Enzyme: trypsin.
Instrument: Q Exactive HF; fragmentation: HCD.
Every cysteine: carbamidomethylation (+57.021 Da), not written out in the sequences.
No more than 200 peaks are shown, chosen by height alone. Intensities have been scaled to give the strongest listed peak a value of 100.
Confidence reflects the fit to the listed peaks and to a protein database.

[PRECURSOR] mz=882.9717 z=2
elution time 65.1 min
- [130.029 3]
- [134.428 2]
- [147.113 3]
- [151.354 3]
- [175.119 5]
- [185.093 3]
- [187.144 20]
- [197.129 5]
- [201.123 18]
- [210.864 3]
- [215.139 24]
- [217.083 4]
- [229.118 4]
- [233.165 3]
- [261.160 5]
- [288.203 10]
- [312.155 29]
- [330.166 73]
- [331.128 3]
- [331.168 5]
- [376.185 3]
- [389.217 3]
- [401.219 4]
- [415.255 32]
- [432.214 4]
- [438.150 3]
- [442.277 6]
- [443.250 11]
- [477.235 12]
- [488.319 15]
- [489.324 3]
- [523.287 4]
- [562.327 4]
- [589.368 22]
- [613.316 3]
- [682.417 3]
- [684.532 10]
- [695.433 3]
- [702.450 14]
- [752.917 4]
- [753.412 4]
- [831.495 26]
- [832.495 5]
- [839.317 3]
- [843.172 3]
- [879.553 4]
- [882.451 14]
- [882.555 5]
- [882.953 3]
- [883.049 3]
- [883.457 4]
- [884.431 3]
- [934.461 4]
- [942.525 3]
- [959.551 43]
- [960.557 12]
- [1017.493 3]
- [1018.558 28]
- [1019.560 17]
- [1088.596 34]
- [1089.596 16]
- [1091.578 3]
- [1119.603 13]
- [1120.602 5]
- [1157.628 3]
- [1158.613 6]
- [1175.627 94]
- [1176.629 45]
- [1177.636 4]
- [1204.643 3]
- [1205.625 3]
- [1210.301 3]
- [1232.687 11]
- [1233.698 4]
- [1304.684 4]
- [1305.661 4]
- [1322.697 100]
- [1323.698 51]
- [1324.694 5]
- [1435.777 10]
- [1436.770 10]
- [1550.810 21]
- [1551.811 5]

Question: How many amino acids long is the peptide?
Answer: The peptide is 15 residues long.

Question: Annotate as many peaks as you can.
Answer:
175.119  y1+ +R
288.203  y2+ +L
488.319  y4+ +SL
589.368  y5+ +T
702.450  y6+ +I
831.495  y7+ +E
959.551  y8+ +Q
1088.596  y9+ +E
1175.627  y10+ +S
1322.697  y11+ +F
1435.777  y12+ +I
1550.810  y13+ +D
215.139  b2+ +LT
330.166  b3+ +D
443.250  b4+ +I
934.461  b8+
942.525  y8-NH3+
1304.684  y11-H2O+
1305.661  y11-NH3+
197.129  b2-H2O+
312.155  b3-H2O+
187.144  a2+
415.255  a4+
201.123  int(SL)
217.083  int(TD)
229.118  int(DI)
233.165  int(IF-CO)
261.160  int(IF)
376.185  int(DIF)
477.235  int(TDIF)
331.168  b3+ 13C
489.324  y4+ 13C
832.495  y7+ 13C
960.557  y8+ 13C
1089.596  y9+ 13C
1176.629  y10+ 13C
1177.636  y10+ 13C2
1323.698  y11+ 13C
1324.694  y11+ 13C2
1436.770  y12+ 13C
1551.811  y13+ 13C

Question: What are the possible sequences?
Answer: LTDIFSEQEITSLLR (99%)

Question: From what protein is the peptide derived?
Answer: Slr1959 protein (slr1959, P74097), residues 515 to 529.

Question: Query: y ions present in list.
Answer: y1, y2, y4, y5, y6, y7, y8, y9, y10, y11, y12 and y13.

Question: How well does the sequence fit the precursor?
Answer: That is an error of -1.0 ppm, since the calculated m/z is 882.9725.

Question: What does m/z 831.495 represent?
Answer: m/z 831.495 = y7+; the last 7 residues (EITSLLR), charge 1+.